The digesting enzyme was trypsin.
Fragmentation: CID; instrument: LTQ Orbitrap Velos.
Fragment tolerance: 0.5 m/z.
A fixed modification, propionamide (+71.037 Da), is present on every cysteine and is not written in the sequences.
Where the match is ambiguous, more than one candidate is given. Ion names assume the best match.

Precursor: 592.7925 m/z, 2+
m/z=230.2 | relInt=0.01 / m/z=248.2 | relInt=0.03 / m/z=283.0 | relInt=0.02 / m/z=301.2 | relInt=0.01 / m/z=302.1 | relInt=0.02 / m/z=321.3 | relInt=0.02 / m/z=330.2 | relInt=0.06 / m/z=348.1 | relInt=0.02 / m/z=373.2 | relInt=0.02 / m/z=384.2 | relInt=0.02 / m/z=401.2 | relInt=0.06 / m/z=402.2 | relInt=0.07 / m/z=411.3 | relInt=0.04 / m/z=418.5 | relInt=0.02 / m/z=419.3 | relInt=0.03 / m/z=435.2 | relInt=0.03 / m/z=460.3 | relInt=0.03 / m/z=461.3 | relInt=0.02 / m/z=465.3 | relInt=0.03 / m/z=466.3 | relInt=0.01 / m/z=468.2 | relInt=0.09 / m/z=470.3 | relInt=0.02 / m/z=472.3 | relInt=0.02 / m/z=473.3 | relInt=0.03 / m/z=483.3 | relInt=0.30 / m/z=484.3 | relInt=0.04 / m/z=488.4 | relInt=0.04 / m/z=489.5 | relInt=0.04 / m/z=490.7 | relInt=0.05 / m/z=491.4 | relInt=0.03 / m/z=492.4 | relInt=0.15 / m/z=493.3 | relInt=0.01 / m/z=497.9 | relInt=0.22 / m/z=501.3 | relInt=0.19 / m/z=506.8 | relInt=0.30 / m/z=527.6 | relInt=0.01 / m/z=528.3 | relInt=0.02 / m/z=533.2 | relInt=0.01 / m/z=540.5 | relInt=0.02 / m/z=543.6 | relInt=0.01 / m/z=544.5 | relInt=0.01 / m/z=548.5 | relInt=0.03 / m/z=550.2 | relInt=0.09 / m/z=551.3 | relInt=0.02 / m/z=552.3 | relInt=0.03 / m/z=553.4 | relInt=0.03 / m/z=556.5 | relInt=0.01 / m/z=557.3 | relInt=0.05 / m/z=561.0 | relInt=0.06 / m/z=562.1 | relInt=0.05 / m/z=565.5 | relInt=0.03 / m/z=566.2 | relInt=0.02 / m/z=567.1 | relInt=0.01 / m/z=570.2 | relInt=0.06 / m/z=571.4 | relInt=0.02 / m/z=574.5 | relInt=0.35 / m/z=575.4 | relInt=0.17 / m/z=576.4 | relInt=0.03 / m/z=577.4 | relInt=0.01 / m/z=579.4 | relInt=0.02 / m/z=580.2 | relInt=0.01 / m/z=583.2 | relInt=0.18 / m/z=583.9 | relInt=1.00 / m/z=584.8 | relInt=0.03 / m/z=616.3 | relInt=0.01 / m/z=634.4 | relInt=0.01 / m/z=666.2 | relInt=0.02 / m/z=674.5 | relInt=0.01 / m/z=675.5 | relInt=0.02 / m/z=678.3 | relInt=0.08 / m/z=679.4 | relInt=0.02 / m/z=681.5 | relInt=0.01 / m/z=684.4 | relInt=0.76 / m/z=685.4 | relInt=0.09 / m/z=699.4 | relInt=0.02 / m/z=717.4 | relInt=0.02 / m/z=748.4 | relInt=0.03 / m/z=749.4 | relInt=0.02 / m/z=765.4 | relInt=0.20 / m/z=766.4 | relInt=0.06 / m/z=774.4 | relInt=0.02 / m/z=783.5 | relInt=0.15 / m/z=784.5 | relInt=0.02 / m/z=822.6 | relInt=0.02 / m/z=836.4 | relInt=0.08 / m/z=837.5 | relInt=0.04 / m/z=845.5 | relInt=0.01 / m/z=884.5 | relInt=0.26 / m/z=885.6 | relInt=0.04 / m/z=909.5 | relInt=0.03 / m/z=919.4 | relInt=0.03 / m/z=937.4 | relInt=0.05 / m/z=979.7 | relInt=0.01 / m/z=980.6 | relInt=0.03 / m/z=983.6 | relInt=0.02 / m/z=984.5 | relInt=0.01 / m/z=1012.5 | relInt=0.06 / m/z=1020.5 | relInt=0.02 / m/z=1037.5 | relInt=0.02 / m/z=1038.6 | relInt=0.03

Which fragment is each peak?
583.9 precursor-H2O++ | 684.4 y6+ | 483.3 b5-H2O+ | 506.8 y9++ | 884.5 y8+ | 497.9 y9-H2O++ | 765.4 y7-H2O+ | 501.3 b5+ | 783.5 y7+ | 468.2 y4+ | 685.4 y6+ iso1 | 402.2 b4+ | 1012.5 y9+ | 570.2 b6-H2O+ | 937.4 b9+ | 557.3 y10++ | 411.3 y3+ | 885.6 y8+ iso1 | 1038.6 b10+ | 248.2 y2+ | 473.3 a5+ | 919.4 b9-H2O+ | 699.4 b7-H2O+ | 717.4 b7+ | 384.2 b4-H2O+ | 1020.5 b10-H2O+ | 784.5 y7+ iso1

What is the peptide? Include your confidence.
ATQTVSEGYTK, very high

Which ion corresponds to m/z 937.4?
The signal at m/z 937.4 corresponds to b9+, namely the first 9 residues (ATQTVSEGY), charge 1+.

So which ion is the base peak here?
m/z 583.9 corresponds to precursor-H2O++, i.e. the whole peptide after loss of water.